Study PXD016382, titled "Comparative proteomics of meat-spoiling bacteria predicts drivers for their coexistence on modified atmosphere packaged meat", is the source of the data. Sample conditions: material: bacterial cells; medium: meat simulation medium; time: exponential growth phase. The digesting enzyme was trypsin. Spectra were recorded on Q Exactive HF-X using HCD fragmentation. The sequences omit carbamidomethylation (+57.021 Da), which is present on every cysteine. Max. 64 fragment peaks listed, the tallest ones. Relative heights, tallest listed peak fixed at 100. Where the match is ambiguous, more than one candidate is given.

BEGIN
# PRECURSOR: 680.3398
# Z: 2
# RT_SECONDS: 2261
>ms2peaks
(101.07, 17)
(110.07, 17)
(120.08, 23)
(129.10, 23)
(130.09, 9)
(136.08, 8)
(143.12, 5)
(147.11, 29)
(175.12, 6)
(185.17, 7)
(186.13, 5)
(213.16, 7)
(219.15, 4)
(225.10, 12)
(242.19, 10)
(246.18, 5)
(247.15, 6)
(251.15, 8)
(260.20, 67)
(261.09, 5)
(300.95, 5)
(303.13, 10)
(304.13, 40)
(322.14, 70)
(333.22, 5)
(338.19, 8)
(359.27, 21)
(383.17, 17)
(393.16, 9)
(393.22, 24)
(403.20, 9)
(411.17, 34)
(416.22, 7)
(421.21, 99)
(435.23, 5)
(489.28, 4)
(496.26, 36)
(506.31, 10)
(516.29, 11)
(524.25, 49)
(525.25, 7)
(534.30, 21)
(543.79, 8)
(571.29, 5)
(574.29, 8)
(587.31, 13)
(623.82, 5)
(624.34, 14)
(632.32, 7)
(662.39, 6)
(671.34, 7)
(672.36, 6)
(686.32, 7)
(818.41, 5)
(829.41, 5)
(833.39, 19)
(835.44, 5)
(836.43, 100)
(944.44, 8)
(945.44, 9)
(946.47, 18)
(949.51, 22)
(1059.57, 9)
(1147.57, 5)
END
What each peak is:
ion	m/z
y1 +K	147.11
y2 +V	246.18
y3 +S	333.22
y6 +GSF	624.34
y8 +PD	836.43
y9 +L	949.51
y10^2 +H	543.79
y11^2 +S	587.31
b4	411.17
b5 +L	524.25
y1-H2O	129.10
y1-NH3	130.09
y8-H2O	818.41
b4-H2O	393.16
a4	383.17
a5	496.26
precursor-H2O^2	671.34
int(SFS-H2O)	304.13
int(SFS)	322.14
int(SHL)	338.19
int(SFSV)	421.21
imm. H	110.07
imm. F	120.08
Best match: GESHLPDGSFSVK
Estimated confidence: 99%
Other candidates: n/a
Modifications: none | Precursor error: +13.5 ppm | Explained intensity: 60% | Species: Carnobacterium maltaromaticum | Observed mass: 1358.665 Da | Termini: one end was not made by the enzyme